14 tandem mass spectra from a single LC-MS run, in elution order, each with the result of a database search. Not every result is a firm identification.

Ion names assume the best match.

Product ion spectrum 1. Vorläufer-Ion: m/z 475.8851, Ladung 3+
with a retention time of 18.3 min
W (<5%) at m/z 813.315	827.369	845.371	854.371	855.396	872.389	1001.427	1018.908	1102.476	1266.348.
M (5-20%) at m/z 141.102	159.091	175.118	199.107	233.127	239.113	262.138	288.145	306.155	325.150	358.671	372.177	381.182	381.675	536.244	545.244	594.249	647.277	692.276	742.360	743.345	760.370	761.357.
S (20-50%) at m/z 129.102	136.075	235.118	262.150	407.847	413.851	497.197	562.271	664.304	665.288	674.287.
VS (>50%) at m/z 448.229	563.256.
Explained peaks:
175.118,y1 +R
262.150,y2 +S
448.229,y3 +W
563.256,y4 +N[Deamidated]
664.304,y5 +T
761.357,y6 +P
381.182,y6 2+
306.155,b3 +APH
536.244,b5 +TE
665.288,b6 +E
381.675,b7 2+ +P
545.244,y4-H2O
743.345,y6-H2O
372.177,y6-H2O 2+
872.389,y7-H2O
1001.427,y8-H2O
1102.476,y9-H2O
288.145,b3-H2O
647.277,b6-H2O
845.371,b8-H2O
141.102,a2
199.107,internal-PT
235.118,internal-PH
239.113,internal-HT
497.197,internal-HTEE
594.249,internal-PHTEE
159.091,imm. W
Proposed sequence: APHTEEPTN[Deamidated]WSR
Match confidence: good
Order not fixed by the main ion series: A1-H3, T4-E5

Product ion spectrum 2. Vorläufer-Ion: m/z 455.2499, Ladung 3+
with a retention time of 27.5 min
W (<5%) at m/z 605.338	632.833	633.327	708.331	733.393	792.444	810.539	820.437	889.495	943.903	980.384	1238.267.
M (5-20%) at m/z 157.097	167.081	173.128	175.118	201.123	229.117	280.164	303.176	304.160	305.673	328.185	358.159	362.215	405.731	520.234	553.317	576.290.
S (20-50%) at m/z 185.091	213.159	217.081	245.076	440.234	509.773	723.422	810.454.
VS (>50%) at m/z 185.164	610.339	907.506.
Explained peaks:
175.118,y1 +R
303.176,y2 +Q
440.234,y3 +H
553.317,y4 +L
610.339,y5 +G
305.673,y5 2+
723.422,y6 +I
362.215,y6 2+
810.454,y7 +S
405.731,y7 2+
907.506,y8 +P
576.290,y10 2+ +DE
632.833,y11 2+ +L
213.159,b2 +VL
328.185,b3 +D
792.444,y7-H2O
889.495,y8-H2O
509.773,y9-H2O 2+
185.164,a2
157.097,internal-PS-CO
167.081,internal-PS-H2O
173.128,internal-SI-CO
185.091,internal-PS
201.123,internal-SI
217.081,internal-DE-CO
229.117,internal-LD
245.076,internal-DE
358.159,internal-LDE
605.338,internal-PSIGLH
Proposed sequence: VLDEPSIGLHQR
Match confidence: firm
Order not fixed by the main ion series: none

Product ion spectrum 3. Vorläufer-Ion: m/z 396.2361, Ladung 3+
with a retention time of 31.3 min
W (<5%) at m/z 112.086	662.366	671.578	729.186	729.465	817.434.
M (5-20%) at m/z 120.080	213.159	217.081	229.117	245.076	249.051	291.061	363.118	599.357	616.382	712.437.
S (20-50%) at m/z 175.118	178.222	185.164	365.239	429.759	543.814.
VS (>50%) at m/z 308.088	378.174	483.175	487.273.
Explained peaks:
175.118,y1 +R
616.382,y5
729.465,y6 +I
365.239,y6 2+
429.759,y7 2+ +E
487.273,y8 2+ +D
213.159,b2 +LV
599.357,y5-NH3
712.437,y6-NH3
185.164,a2
112.086,imm. R-NH3
Proposed sequence: LVDEIATRLR picked at isotope +1
Match confidence: firm
Order not fixed by the main ion series: L1-V2, A6-L9

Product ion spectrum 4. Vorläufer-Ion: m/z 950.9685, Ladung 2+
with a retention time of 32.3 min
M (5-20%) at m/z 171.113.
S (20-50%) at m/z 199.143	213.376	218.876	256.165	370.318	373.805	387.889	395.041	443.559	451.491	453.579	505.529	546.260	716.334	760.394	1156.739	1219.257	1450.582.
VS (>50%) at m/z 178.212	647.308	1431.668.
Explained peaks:
546.260,y5
647.308,y6 +T
760.394,y7 +I
1431.668,y13
716.334,y13 2+
199.143,b2 +VV
256.165,b3 +G
Proposed sequence: VVGVDPTTNEEITAQN[Deamidated]GR
Match confidence: fair
Alternative assignments: VVGVDPTTNEEITAQ[Deamidated]NGR - speculative
The fragments leave the site open.

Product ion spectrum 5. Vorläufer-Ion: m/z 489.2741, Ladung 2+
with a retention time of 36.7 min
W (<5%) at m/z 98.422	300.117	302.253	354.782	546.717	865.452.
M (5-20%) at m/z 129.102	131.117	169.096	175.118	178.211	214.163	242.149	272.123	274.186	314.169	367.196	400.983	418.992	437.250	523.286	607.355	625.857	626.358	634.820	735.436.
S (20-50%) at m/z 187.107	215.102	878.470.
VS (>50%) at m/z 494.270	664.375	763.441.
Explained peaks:
175.118,y1 +R
274.186,y2 +V
437.250,y3 +Y
494.270,y4 +G
607.355,y5 +L
664.375,y6 +G
763.441,y7 +V
878.470,y8 +D
215.102,b2 +VD
314.169,b3 +V
523.286,b6-H2O
187.107,a2
272.123,internal-DVG
Proposed sequence: VDVGLGYVR
Match confidence: firm
Order not fixed by the main ion series: none

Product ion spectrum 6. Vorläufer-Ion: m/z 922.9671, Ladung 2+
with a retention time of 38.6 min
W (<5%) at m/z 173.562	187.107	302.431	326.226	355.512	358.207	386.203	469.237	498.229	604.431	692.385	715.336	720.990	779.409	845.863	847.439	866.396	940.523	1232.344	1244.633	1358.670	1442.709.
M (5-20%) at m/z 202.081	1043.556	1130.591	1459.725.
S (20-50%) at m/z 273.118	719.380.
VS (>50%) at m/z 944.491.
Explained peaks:
719.380,y6
847.439,y8 +GA
944.491,y9 +P
1043.556,y10 +V
1130.591,y11 +S
1244.633,y12 +N
1358.670,y13 +N
1459.725,y14 +T
202.081,b2 +SN
273.118,b3 +A
386.203,b4 +I
715.336,b7 +TNN
469.237,b5-H2O
358.207,a4
187.107,internal-SV
Proposed sequence: SNAITNNSVPGAPNRVSF
Match confidence: firm
Order not fixed by the main ion series: S1-N2, G11-A12, P13-F18

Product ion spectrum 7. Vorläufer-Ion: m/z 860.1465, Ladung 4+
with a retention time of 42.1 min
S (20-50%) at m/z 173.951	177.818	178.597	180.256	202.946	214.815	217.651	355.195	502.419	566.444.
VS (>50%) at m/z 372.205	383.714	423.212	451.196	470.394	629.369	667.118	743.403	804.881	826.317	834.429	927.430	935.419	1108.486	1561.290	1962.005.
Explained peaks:
629.369,y6
383.714,y7 2+ +H
804.881,y14 2+
935.419,y17 2+ +GGM[Oxidation]
1108.486,y21 2+
423.212,b3 +WVH
834.429,b7
Proposed sequence: WVHPSQVASTQGTGMGGM[Oxidation]TSMQTMYHGNLLGR picked at isotope +1
Match confidence: speculative
Alternative assignments: WVHPSQVASTQGTGM[Oxidation]GGMTSMQTMYHGNLLGR picked at isotope +1 - speculative; WVHPSQVASTQGTGMGGMTSMQTM[Oxidation]YHGNLLGR picked at isotope +1 - speculative
The fragments leave the site open.

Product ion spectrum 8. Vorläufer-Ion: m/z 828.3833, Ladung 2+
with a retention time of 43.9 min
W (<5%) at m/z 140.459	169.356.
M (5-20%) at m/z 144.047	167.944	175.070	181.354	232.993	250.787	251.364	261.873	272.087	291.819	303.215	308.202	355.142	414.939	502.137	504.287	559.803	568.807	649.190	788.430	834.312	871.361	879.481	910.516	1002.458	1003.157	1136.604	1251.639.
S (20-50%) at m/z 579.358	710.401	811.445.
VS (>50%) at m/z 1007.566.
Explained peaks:
303.215,y2 +RK
579.358,y4 +YL
710.401,y5 +M
811.445,y6 +T
910.516,y7 +V
1007.566,y8 +P
504.287,y8 2+
1136.604,y9 +E
568.807,y9 2+
1251.639,y10 +D
175.070,b2 +SS
649.190,b6
559.803,y9-H2O 2+
272.087,b3-H2O
502.137,b5-H2O
Proposed sequence: SSDDDEPVTMYLRK
Match confidence: firm
Order not fixed by the main ion series: Y11-L12, R13-K14

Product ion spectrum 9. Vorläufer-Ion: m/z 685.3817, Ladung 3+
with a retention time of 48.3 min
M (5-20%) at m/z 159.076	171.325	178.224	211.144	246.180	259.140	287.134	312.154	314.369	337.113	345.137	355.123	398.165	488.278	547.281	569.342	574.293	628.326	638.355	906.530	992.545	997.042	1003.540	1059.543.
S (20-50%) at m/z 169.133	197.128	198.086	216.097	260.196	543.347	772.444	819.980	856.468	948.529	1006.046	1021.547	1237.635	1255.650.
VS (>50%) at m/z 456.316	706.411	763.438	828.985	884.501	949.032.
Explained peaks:
260.196,y2 +LK
456.316,y4 +PV
543.347,y5 +S
706.411,y6 +Y
906.530,y8 +SI
1021.547,y9 +D
772.444,y14 2+
828.985,y15 2+ +I
884.501,y16 2+ +E[Dehydrated]
948.529,y18 2+ +GA
159.076,b2 +AS
216.097,b3 +G
287.134,b4 +A
398.165,b5 +E[Dehydrated]
1003.540,y9-H2O
763.438,y14-H2O 2+
819.980,y15-H2O 2+
198.086,b3-H2O
259.140,a4
169.133,internal-PV-CO
197.128,internal-PV
211.144,internal-IP
312.154,internal-PVD
949.032,y18 2+ isotope
Proposed sequence: ASGAE[Dehydrated]IGRIPVDSIYSPVLK
Match confidence: fair
Alternative assignments: ASGAEIGRIPVD[Dehydrated]SIYSPVLK - speculative
The fragments leave the site open.

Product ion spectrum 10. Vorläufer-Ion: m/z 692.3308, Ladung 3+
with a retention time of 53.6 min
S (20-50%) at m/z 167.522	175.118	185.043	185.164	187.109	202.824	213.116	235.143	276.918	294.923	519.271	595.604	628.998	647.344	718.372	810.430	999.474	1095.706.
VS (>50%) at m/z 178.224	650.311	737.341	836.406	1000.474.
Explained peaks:
175.118,y1 +R
519.271,y4 +NMV
737.341,y6 +SM
836.406,y7 +V
999.474,y8 +Y
650.311,b7
1000.474,y8 isotope
Proposed sequence: TSGYLAGPNDVYVSMNMVR picked at isotope +1
Match confidence: good
Order not fixed by the main ion series: T1-G7, P8-V11, S14-M15, N16-V18

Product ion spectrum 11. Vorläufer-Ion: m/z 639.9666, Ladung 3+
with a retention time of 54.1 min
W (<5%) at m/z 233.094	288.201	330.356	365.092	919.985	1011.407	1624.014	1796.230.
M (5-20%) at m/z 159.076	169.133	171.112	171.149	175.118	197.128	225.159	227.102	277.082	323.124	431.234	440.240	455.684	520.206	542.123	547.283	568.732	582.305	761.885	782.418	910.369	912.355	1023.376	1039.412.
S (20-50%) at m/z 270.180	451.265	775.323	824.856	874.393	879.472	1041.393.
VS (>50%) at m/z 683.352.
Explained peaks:
175.118,y1 +R
288.201,y2 +L
451.265,y3 +Y
582.305,y4 +M
683.352,y5 +T
782.418,y6 +V
879.472,y7 +P
440.240,y7 2+
775.323,y13 2+
824.856,y14 2+ +V
874.393,y15 2+ +V
171.112,b2 +GL
270.180,b3 +V
910.369,b9
1039.412,b10 +E
431.234,y7-H2O 2+
169.133,internal-PV-CO
197.128,internal-PV
227.102,internal-EP
233.094,internal-TM
Proposed sequence: GLVVSSDDDEPVTMYLR with a sodium ion in place of a proton (+21.982 Da) (unlocalised)
Match confidence: good

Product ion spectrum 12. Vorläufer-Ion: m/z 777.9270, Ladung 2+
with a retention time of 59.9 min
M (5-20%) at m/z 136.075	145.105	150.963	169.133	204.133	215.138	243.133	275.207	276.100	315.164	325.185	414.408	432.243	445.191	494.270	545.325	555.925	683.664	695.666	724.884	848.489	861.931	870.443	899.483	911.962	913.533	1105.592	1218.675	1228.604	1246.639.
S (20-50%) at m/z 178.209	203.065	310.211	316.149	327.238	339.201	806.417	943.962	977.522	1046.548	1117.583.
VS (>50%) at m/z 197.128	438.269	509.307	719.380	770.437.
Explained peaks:
204.133,y2 +GK
432.243,y4 +VE
545.325,y5 +L
770.437,y7 +PQ
899.483,y8 +E
1046.548,y9 +F
1117.583,y10 +A
197.128,b2 +[Delta:H(2)C(2)]-LG
310.211,b3 +I
438.269,b4 +Q
509.307,b5 +A
315.164,y3-H2O
316.149,y3-NH3
1105.592,b10-H2O
169.133,a2
339.201,internal-PQL
Proposed sequence: [Delta:H(2)C(2)]-LGIQAFEPQLVEGK
Match confidence: good
Order not fixed by the main ion series: L1-G2, P8-Q9, V11-E12, G13-K14

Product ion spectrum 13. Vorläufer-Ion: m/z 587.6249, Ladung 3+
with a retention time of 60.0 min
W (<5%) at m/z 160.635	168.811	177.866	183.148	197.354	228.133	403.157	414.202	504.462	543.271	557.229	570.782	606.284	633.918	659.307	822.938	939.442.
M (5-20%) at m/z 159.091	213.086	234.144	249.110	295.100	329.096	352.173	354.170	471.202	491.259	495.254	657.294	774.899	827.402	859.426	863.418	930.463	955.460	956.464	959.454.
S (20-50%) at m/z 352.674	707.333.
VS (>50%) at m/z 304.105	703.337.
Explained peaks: -
Proposed sequence: no confident match

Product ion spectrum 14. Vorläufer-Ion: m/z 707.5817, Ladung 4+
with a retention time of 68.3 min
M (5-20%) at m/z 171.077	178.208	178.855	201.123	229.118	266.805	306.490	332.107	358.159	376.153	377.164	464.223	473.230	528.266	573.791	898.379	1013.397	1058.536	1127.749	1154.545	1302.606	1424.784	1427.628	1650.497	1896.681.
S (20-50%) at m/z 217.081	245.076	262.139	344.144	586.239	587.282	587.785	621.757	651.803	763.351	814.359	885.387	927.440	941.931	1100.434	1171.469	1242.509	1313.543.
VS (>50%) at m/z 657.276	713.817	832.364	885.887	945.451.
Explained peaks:
832.364,y7
945.451,y8 +I
473.230,y8 2+
1302.606,y11 +LED
651.803,y11 2+
763.351,b13 2+
941.931,b16 2+ +LED
814.359,y7-H2O
927.440,y8-H2O
464.223,y8-H2O 2+
358.159,internal-LED
Proposed sequence: GLPEM[Oxidation]QTQHTC[Carbamidomethyl]ILLEDISEAC[Carbamidomethyl]N[Ammonia-loss]LR
Match confidence: speculative

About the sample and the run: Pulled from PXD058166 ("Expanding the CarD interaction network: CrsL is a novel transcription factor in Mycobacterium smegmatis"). The sample was obtained from Mycolicibacterium smegmatis. Conditions of this sample: material: cells; genotype: CarD-FLAG; treatment: anhydrotetracycline induction; dose: 1 ng/mL anhydrotetracycline; time: exponential phase (6 h); medium: Middlebrook 7H9 with 0.2% glycerol and 0.05% Tween 80; extract: anti-FLAG immunoprecipitation eluate. Protein cleavage by trypsin. Setup: Orbitrap Fusion Lumos, HCD.